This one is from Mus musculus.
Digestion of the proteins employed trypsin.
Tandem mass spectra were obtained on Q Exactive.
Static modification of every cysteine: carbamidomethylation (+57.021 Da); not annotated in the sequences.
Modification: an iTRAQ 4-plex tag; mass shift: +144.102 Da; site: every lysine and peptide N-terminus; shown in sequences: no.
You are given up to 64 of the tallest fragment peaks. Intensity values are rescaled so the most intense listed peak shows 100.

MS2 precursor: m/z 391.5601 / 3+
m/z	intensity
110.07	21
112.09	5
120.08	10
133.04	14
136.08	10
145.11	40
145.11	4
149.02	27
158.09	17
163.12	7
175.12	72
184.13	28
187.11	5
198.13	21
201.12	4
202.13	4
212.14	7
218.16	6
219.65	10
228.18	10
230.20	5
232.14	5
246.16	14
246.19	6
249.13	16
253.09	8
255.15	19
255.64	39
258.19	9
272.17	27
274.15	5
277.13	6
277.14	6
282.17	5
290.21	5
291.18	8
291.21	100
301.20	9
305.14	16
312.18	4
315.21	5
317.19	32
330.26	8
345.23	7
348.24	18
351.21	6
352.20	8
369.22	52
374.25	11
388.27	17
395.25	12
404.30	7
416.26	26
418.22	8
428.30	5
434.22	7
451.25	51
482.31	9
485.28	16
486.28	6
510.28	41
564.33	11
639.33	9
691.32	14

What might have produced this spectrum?
IHDVLCK [95%]

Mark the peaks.
y(1) +K	291.21
y(2) +C	451.25
y(3) +L	564.33
b(1) +I	258.19
b(2) +H	395.25
b(2)++	198.13
b(3) +D	510.28
b(3)++	255.64
y(2)-NH3	434.22
y(3)-NH3++	274.15
a(1)	230.20
immonium H	110.07
immonium C(cam)	133.04
intact tag	145.11

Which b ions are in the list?
b1, b2 and b3.

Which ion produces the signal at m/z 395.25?
m/z 395.25 is identified as b(2), representing the first 2 residues (IH), charge 1+.

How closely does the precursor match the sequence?
Calc. m/z 391.5615, error -3.6 ppm.